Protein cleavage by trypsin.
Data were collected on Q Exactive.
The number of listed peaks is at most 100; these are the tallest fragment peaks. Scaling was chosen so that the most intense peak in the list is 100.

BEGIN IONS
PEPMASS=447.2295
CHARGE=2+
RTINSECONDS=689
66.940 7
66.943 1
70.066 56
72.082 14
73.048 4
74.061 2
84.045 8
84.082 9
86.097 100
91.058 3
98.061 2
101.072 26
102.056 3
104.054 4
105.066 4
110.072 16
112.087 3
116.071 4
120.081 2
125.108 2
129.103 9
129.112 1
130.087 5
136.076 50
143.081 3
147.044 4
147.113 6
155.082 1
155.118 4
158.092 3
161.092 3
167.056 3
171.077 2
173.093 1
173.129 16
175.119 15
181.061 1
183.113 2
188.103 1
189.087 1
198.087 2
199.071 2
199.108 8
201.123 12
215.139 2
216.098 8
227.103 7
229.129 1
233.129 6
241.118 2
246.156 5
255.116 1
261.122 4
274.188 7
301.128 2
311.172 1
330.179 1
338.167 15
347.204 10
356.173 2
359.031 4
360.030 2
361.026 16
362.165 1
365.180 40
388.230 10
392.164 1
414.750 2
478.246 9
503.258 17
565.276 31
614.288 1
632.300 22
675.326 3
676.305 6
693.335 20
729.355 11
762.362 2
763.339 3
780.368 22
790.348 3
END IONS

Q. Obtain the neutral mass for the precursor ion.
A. A neutral mass of 892.444 Da follows from (m/z − 1.00728) × 2.

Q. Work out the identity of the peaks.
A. [(175.119, "y1"), (246.156, "y2"), (347.204, "y3"), (478.246, "y4"), (565.276, "y5"), (693.335, "y6"), (780.368, "y7"), (201.123, "b2"), (158.092, "y1-NH3"), (229.129, "y2-NH3"), (330.179, "y3-NH3"), (675.326, "y6-H2O"), (676.305, "y6-NH3"), (338.167, "y6-H2O^2"), (762.362, "y7-H2O"), (763.339, "y7-NH3"), (183.113, "b2-H2O"), (311.172, "b3-H2O"), (173.129, "a2"), (74.061, "Imm-T"), (84.045, "Imm-Q-NH3"), (86.097, "Imm-L/I"), (101.072, "Imm-Q"), (104.054, "Imm-M"), (112.087, "Imm-R-NH3"), (129.112, "Imm-R")]

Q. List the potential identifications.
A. LSQSMTAR, very high

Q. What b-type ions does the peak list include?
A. b2.

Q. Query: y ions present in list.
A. y1, y2, y3, y4, y5, y6 and y7.

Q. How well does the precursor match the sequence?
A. Calculated m/z 447.2291 implies an error of +0.9 ppm.